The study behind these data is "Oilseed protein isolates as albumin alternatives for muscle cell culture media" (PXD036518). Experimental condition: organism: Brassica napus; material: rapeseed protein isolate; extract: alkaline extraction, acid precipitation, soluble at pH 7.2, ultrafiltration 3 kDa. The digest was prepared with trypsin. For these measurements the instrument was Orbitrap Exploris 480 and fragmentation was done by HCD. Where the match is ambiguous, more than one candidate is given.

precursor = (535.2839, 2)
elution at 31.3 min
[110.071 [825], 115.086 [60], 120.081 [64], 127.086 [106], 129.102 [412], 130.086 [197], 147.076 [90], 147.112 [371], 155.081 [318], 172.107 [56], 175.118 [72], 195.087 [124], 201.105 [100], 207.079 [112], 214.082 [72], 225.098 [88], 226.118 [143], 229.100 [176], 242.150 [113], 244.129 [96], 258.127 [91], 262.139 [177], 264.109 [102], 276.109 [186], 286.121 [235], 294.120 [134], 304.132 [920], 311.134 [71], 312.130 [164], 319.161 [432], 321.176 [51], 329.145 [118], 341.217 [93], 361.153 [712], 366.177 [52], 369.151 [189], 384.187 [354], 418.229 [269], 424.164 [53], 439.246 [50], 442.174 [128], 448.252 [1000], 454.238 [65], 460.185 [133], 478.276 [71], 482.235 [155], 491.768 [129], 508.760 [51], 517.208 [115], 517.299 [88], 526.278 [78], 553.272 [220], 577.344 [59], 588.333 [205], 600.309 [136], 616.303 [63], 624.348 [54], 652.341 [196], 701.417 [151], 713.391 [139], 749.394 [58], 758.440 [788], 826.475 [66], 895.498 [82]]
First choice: SSHGIAVVGDK
Match confidence: confident
Runners-up: nothing close
Formula: C45H76N14O16
Theoretical neutral mass: 1068.5564 Da
Precursor mass error: -2.9 ppm
Cleavages seen: 10 of 10
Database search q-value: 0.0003
Precursor neutral mass: 1068.553 Da
Residues the ladder does not order: none
Matched peaks: 110.07 imm(H) | 129.10 y1-H2O+ | 130.09 y1-NH3+ | 147.08 a2+ | 147.11 y1+ | 195.09 int(HG) | 225.10 int(SH) | 242.15 int(GIA) | 244.13 y2-H2O+ | 262.14 y2+ | 294.12 b3-H2O+ | 312.13 b3+ | 319.16 y3+ | 341.22 int(GIAV) | 369.15 b4+ | 418.23 y4+ | 439.25 y9-H2O++ | 448.25 y9++ | 454.24 a5+ | 482.24 b5+ | 491.77 y10++ | 517.30 y5+ | 526.28 precursor-H2O++ | 553.27 b6+ | 588.33 y6+ | 624.35 a7+ | 652.34 b7+ | 701.42 y7+ | 758.44 y8+ | 895.50 y9+